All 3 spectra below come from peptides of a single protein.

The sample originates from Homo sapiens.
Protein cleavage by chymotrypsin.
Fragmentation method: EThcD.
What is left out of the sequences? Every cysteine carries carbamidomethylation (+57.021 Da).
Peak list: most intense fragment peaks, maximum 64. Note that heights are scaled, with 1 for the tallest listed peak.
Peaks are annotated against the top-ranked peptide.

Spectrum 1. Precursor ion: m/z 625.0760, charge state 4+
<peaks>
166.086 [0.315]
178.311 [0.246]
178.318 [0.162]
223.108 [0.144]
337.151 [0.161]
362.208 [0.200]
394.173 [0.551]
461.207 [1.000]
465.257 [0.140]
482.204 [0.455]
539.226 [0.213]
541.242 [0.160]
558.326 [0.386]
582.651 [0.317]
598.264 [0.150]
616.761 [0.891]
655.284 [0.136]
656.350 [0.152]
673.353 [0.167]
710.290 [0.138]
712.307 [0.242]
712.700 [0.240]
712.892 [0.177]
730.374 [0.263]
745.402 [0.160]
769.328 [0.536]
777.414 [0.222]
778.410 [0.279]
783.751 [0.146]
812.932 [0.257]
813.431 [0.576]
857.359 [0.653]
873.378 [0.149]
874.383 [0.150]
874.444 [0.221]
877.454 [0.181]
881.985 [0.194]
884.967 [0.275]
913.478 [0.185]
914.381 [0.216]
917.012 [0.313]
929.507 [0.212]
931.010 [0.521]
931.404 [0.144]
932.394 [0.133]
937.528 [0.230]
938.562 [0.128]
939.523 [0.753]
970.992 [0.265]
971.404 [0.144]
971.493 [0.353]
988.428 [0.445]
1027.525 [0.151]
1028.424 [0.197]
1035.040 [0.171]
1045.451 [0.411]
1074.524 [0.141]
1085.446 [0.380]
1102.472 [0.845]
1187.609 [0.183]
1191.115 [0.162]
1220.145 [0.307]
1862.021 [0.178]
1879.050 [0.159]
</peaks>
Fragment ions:
m/z 166.086: y1
m/z 362.208: y3
m/z 745.402: z7
m/z 874.444: z8
m/z 1074.524: z10
m/z 1187.609: z11
m/z 884.967: z17^2
m/z 913.478: z18^2
m/z 970.992: z19^2
m/z 1035.040: z20^2
m/z 712.700: b21^3
m/z 558.326: c5
m/z 673.353: c6
m/z 730.374: c7
m/z 929.507: c9
m/z 465.257: c9^2
m/z 656.350: c13^2
m/z 712.892: c14^2
m/z 777.414: c15^2
m/z 812.932: c16^2
m/z 877.454: c17^2
m/z 783.751: c23^3
m/z 971.493: z19^2 13C
Top hit: TVPDKDGKADPLGLEAEKDGVPVF
Chance of being right: 99%
Alternative assignments: none

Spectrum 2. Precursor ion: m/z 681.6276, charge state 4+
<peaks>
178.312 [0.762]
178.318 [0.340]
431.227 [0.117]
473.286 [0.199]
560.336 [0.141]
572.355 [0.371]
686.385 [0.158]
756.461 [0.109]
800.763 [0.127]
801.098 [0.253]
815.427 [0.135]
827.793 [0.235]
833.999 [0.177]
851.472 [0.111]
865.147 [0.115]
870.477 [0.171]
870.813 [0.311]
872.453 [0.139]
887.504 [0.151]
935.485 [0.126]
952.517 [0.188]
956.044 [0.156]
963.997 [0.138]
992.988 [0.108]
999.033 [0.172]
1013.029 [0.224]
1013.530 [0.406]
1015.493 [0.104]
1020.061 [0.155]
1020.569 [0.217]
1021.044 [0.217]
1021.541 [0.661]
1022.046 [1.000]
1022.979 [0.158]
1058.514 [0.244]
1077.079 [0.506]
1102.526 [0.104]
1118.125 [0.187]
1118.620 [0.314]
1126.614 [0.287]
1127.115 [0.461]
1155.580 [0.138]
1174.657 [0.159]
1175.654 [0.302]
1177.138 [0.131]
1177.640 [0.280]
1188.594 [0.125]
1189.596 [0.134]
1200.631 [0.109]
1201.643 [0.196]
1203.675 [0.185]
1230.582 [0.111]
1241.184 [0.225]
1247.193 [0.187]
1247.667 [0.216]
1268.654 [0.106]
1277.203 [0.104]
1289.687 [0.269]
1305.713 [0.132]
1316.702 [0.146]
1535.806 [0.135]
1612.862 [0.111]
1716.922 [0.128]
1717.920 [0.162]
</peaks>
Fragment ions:
m/z 473.286: z5
m/z 572.355: z6
m/z 833.999: z17^2
m/z 1020.061: z21^2
m/z 1118.125: z23^2
m/z 1174.657: z24^2
m/z 865.147: z27^3
m/z 686.385: c7
m/z 815.427: c8
m/z 872.453: c9
m/z 1058.514: c11
m/z 1268.654: c13
m/z 1535.806: c16
m/z 999.033: c20^2
m/z 1077.079: c22^2
m/z 1126.614: c23^2
m/z 1177.138: c24^2
m/z 1241.184: c25^2
m/z 827.793: c25^3
m/z 851.472: c26^3
m/z 1020.569: z21^2 13C
m/z 1118.620: z23^2 13C
m/z 1127.115: c23^2 13C
m/z 1177.640: c24^2 13C
Top hit: NTSGLVPEGDALPIPGAHRPGVVTKAGL
Chance of being right: 99%
Alternative assignments: none

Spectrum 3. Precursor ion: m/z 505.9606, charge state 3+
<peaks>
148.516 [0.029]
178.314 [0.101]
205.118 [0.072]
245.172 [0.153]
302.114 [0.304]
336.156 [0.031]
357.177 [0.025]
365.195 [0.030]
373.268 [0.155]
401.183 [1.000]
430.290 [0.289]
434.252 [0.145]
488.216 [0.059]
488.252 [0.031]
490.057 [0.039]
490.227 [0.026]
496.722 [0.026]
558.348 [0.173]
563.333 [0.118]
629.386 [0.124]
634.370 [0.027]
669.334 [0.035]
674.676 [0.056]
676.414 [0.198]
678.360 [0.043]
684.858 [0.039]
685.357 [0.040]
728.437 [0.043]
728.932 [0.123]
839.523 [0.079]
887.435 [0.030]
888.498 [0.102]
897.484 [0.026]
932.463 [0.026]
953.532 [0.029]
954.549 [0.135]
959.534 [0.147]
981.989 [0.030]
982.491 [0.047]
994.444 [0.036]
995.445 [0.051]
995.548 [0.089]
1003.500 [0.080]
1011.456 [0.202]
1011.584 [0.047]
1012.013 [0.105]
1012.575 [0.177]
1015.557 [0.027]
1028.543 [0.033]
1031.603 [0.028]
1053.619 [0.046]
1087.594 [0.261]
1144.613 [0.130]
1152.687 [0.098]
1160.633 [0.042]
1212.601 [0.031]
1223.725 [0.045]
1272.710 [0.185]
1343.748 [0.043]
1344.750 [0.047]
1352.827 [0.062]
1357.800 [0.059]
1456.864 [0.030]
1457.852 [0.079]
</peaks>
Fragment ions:
m/z 1160.633: y11
m/z 365.195: z3
m/z 563.333: z5
m/z 678.360: z6
m/z 888.498: z8
m/z 959.534: z9
m/z 1087.594: z10
m/z 1144.613: z11
m/z 1272.710: z12
m/z 1343.748: z13
m/z 245.172: c2
m/z 373.268: c3
m/z 430.290: c4
m/z 558.348: c5
m/z 629.386: c6
m/z 839.523: c8
m/z 954.549: c9
m/z 1053.619: c10
m/z 1152.687: c11
m/z 1223.725: c12
m/z 676.414: c13^2
m/z 1344.750: z13+1
Top hit: RAKGQALPDVVAKY
Chance of being right: 99%
Alternative assignments: none

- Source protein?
  Cytosolic 10-formyltetrahydrofolate dehydrogenase (ALDH1L1, O75891).

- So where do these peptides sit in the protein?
  TVPDKDGKADPLGLEAEKDGVPVF (31-54), RAKGQALPDVVAKY (60-73), NTSGLVPEGDALPIPGAHRPGVVTKAGL (250-277).

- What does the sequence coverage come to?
  The protein has 902 residues and they cover 66 of them (7%).